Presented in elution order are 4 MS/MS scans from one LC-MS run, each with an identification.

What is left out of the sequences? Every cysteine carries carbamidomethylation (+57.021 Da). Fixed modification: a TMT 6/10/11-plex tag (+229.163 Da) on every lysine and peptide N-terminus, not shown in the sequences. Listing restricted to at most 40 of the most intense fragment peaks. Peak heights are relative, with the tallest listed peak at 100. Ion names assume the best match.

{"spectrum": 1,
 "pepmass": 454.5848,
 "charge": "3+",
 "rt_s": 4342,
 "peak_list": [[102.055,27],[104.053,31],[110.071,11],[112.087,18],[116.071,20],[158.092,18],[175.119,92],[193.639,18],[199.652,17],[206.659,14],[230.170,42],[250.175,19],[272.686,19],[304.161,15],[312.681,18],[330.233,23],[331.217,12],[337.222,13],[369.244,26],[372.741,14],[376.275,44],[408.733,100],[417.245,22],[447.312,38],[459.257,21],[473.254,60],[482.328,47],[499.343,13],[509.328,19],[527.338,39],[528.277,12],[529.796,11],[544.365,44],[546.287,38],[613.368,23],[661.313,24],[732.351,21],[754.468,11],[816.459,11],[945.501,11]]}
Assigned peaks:
- E immonium, 102.06
- M immonium, 104.05
- R-NH3 immonium, 112.09
- y1-NH3, 158.09
- y1, 175.12
- b1²⁺, 193.64
- tag ion, 230.17
- y2, 304.16
- b5²⁺, 408.73
- y3, 417.25
- b6²⁺, 473.25
- b2-NH3, 482.33
- y4-H2O, 528.28
- b7²⁺, 529.80
- y4, 546.29
- b3-NH3, 613.37
- y5, 661.31
- y6, 732.35
- b5, 816.46
- b6, 945.50
Proposed peptides:
1) RLMADELER	confident, 99%
Calculated monoisotopic mass: 1360.7336 Da
Protein match: Protein diaphanous homolog 1 (Diaph1, Q5DTQ4)
Residues the ladder does not order: L2-M3

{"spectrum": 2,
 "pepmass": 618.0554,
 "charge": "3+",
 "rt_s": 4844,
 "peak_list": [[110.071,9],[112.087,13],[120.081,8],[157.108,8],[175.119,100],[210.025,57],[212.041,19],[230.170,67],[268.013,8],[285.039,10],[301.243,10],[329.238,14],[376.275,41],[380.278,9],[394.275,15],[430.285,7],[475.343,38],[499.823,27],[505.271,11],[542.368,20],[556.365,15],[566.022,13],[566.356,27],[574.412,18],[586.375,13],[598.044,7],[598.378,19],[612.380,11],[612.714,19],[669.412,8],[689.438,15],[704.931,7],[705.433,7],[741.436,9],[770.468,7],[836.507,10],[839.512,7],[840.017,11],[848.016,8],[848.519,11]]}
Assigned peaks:
- R-NH3 immonium, 112.09
- y1-H2O, 157.11
- y1, 175.12
- tag ion, 230.17
- a1, 301.24
- b1, 329.24
- b3²⁺, 394.28
- b2, 430.29
- b5²⁺, 499.82
- b6²⁺, 556.37
- parent-NH3³⁺, 612.38
- parent-NH3³⁺ 13C, 612.71
- b8²⁺, 669.41
- b9²⁺, 704.93
- b9²⁺ 13C, 705.43
- y6, 741.44
- y7-H2O, 836.51
Proposed peptides:
1) VTKPNIPEAIRR	confident, 99%
Calculated monoisotopic mass: 1851.1460 Da
Protein match: Erlin-2 (Erlin2, Q8BFZ9)
Residues the ladder does not order: P4-N5, P7-E8, I10-R11

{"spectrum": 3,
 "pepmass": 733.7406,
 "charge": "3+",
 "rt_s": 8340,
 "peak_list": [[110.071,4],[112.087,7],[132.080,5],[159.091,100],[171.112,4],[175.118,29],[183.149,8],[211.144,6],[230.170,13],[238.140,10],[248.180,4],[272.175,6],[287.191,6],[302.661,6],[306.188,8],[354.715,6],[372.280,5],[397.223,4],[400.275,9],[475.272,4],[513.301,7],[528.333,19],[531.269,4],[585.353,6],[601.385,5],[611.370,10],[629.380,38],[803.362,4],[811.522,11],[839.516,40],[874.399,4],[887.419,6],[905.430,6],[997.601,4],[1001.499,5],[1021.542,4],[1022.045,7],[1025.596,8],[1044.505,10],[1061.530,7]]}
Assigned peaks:
- R-NH3 immonium, 112.09
- W immonium, 159.09
- internal IG, 171.11
- y1, 175.12
- internal PL-CO, 183.15
- internal PL, 211.14
- tag ion, 230.17
- y4²⁺, 238.14
- b1, 287.19
- y5²⁺, 302.66
- a2, 372.28
- internal PLW, 397.22
- b2, 400.28
- y4, 475.27
- b3, 528.33
- y10²⁺, 531.27
- a4, 601.39
- b4-H2O, 611.37
- b4, 629.38
- y7-NH3, 803.36
- a6, 811.52
- b6, 839.52
- y8-NH3, 874.40
- a7, 997.60
- b7, 1025.60
- y10-NH3, 1044.51
- y10, 1061.53
Proposed peptides:
1) GLQTPLWIGLASEEGSRR	confident, 99%
Calculated monoisotopic mass: 2198.2011 Da
Protein match: C-type mannose receptor 2 (Mrc2, Q64449)
Residues the ladder does not order: P5-L6, G9-E13, G15-R17

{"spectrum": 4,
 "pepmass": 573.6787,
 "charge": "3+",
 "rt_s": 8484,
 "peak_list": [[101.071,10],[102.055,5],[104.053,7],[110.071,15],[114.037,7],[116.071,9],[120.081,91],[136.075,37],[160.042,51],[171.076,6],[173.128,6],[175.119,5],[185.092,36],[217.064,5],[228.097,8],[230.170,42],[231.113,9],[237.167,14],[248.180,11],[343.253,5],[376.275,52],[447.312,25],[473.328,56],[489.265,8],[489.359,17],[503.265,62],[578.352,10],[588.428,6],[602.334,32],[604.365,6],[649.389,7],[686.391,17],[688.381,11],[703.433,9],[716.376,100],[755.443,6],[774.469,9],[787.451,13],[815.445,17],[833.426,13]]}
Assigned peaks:
- Q immonium, 101.07
- M immonium, 104.05
- tag ion, 230.17
- b1, 343.25
- y1, 376.28
- y2, 489.36
- y3, 588.43
- b4, 686.39
- b5, 833.43
Proposed peptides:
1) LIDDM[+15.9949]VAQVLK	probable, 90%
Calculated monoisotopic mass: 1718.0054 Da
Protein match: Isocitrate dehydrogenase [NADP], mitochondrial (Idh2, P54071)
Residues the ladder does not order: I2-D4, V6-Q8

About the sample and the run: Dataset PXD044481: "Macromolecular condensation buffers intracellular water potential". Organism of origin: Mus musculus. The sample: material: primary lung fibroblasts; tmt channels: control, hypoosmotic, hyperosmotic, low temperature, high temperature (duplicates) mixed in one run. The proteins had been digested by trypsin. The fragmentation method was HCD, and the measurements were made on Q Exactive.